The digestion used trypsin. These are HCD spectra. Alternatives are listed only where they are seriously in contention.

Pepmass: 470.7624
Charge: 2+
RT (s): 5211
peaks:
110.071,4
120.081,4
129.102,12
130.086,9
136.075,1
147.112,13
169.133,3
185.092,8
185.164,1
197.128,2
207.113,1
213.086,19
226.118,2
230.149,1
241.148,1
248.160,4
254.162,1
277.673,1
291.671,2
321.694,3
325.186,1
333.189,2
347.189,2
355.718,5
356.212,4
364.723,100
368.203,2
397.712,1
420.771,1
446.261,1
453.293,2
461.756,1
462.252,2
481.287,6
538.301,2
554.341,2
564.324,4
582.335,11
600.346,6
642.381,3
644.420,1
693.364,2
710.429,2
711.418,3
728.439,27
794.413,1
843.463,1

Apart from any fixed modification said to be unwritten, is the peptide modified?
None.

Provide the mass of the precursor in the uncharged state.
Computed: 939.510 Da. Method: (m/z − 1.00728) × 2.

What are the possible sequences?
PDPRNLTK (95%)

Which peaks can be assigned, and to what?
- 129.102: y1-H2O
- 130.086: y1-NH3
- 147.112: y1
- 185.092: a2
- 213.086: b2
- 230.149: y2-H2O
- 248.160: y2
- 254.162: int(PR)
- 347.189: b6²⁺
- 355.718: y6-H2O²⁺
- 356.212: y6-NH3²⁺
- 364.723: y6²⁺
- 368.203: int(PRN)
- 397.712: b7²⁺
- 461.756: prec-H2O²⁺
- 462.252: prec-NH3²⁺
- 481.287: int(PRNL)
- 582.335: int(PRNLT)
- 693.364: b6
- 710.429: y6-H2O
- 711.418: y6-NH3
- 728.439: y6
- 794.413: b7
- 843.463: y7

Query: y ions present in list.
y1, y2, y6 and y7.

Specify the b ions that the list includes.
b2, b6 and b7.

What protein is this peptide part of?
Protein kinase C gamma type (PRKCG, P05129), residues 202 to 209.